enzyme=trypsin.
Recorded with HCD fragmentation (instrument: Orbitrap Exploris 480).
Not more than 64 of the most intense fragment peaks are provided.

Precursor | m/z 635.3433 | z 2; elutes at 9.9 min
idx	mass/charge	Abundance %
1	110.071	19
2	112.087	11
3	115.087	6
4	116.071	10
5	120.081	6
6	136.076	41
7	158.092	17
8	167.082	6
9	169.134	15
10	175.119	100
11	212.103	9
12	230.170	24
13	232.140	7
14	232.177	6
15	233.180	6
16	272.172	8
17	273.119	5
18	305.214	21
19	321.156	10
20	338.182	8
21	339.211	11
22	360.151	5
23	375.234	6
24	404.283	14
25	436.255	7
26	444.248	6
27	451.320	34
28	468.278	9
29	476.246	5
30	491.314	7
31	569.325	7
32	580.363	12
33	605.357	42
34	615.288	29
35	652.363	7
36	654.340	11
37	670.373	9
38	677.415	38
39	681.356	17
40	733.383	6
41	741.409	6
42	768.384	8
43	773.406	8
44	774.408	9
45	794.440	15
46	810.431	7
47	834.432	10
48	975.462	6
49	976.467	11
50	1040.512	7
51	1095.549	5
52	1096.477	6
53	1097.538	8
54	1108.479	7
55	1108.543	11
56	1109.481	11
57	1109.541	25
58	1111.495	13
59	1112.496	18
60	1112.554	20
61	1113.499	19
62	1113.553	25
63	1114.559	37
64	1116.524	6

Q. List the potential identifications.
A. (+304.21)-MTGSLVSDR
Confidence: confident

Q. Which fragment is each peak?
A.
ion	m/z
y1	175.119
y4	476.246
y7	733.383
y8	834.432
b1	436.255
b4	681.356
b5	794.440
y1-NH3	158.092
y2-NH3	273.119
y3-NH3	360.151
immonium R-NH3	112.087
intact tag	305.214

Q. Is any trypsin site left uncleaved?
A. The peptide contains none.